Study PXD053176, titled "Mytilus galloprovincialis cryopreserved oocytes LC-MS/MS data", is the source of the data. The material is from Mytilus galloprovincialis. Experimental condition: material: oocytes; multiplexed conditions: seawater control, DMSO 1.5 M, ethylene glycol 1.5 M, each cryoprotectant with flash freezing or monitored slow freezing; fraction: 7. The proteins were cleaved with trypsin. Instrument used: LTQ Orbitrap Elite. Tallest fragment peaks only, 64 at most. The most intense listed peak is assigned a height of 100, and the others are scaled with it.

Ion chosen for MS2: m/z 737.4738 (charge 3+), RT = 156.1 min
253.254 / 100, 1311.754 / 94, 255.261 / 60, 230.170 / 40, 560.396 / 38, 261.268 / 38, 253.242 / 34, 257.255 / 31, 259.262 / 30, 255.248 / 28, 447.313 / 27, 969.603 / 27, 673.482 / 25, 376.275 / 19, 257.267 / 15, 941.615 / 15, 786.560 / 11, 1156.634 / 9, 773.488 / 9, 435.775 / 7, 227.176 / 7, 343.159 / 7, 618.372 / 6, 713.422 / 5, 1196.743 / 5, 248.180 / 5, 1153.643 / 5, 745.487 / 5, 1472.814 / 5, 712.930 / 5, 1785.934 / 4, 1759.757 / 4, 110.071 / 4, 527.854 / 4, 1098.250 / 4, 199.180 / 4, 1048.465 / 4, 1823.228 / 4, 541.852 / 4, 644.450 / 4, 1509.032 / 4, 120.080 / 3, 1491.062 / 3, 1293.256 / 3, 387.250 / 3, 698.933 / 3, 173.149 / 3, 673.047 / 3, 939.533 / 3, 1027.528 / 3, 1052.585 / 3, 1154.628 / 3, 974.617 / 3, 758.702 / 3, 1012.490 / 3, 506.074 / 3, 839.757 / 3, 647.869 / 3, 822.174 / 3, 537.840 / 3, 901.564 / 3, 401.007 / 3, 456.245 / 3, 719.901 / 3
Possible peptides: {"(tmt)-GK(tmt)EPVLNDILILAK(tmt)": "very strong, 99%"}
PTMs: a TMT 6/10/11-plex tag on the N-terminus, a TMT 6/10/11-plex tag on K2 and a TMT 6/10/11-plex tag on K14
Calculated mass: 2209.4018 Da
Error: -1.0 ppm
Bonds covered: 12 of 13
Protein: Gem associated protein 5 (MGAL_10B090193, A0A8B6DYD0)
Protein's organism: Mytilus galloprovincialis
What each peak is:
| m/z | ion |
|---|---|
| 230.170 | whole tag |
| 343.159 | LND internal |
| 376.275 | y1 |
| 387.250 | b3++ |
| 435.775 | b4++ |
| 447.313 | y2 |
| 456.245 | LNDI internal |
| 541.852 | b6++ |
| 560.396 | y3 |
| 644.450 | b2 |
| 647.869 | b8-NH3++ |
| 673.482 | y4 |
| 712.930 | b9++ |
| 745.487 | a3 |
| 773.488 | b3 |
| 786.560 | y5 |
| 941.615 | a5 |
| 969.603 | b5 |
| 1196.743 | b7 |
| 1311.754 | b8 |